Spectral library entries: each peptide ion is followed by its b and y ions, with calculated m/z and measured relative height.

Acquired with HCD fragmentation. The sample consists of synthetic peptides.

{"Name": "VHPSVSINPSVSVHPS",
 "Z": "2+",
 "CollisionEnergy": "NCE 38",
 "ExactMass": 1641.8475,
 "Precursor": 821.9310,
 "Mz": [1406.727, 1204.632, 923.458, 834.447, 809.415, 607.320, 562.291, 340.162, 237.135, 203.103],
 "h": [6, 8, 5, 10, 8, 12, 4, 17, 100, 46],
 "ion": ["y14", "b12", "y9", "b8", "y8", "b6", "y11(2+)", "y3", "b2", "y2"]}

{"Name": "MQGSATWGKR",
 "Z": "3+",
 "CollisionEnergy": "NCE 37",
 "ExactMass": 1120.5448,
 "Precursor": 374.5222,
 "Mz": [862.453, 718.399, 647.362, 546.315, 360.235, 324.185, 303.214, 175.119],
 "h": [9, 10, 25, 48, 48, 4, 8, 100],
 "ion": ["y8", "y6", "y5", "y4", "y3", "y5(2+)", "y2", "y1"]}

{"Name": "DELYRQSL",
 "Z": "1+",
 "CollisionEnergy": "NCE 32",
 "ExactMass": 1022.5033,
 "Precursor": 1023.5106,
 "Mz": [908.484, 892.416, 805.384, 779.441, 677.325, 666.357, 521.224, 503.294, 358.161, 347.193, 245.077, 132.102],
 "h": [100, 7, 8, 45, 36, 10, 9, 7, 40, 4, 32, 2],
 "ion": ["y7", "b7", "b6", "y6", "b5", "y5", "b4", "y4", "b3", "y3", "b2", "y1"]}

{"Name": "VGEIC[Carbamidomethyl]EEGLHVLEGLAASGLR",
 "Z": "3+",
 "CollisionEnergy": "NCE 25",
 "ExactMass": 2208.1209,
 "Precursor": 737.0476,
 "Mz": [1055.533, 1027.023, 986.563, 962.501, 905.959, 889.443, 873.479, 853.925, 825.944, 818.406, 761.423, 744.436, 733.353, 696.902, 687.415, 668.832, 612.290, 611.849, 574.331, 562.756, 559.254, 503.294, 432.257, 399.224, 345.224, 286.140, 175.119, 157.097],
 "h": [41, 12, 18, 45, 100, 8, 29, 11, 35, 8, 25, 30, 21, 15, 7, 19, 19, 8, 29, 14, 7, 31, 22, 23, 6, 52, 9, 12],
 "ion": ["y20(2+)", "y19(2+)", "y10", "y18(2+)", "y17(2+)", "b17(2+)", "y9", "b16(2+)", "y16(2+)", "b15(2+)", "y15(2+)", "y8", "b13(2+)", "y14(2+)", "y7", "b12(2+)", "b11(2+)", "y12(2+)", "y6", "b10(2+)", "b5", "y5", "y4", "b4", "y3", "b3", "y1", "b2"]}

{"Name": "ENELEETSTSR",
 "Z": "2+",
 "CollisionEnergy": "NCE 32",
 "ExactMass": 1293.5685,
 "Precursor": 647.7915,
 "Mz": [1051.490, 922.448, 809.364, 680.321, 551.278, 450.231, 373.135, 363.199, 262.151, 244.093, 175.119],
 "h": [28, 46, 100, 72, 40, 24, 19, 8, 7, 17, 9],
 "ion": ["y9", "y8", "y7", "y6", "y5", "y4", "b3", "y3", "y2", "b2", "y1"]}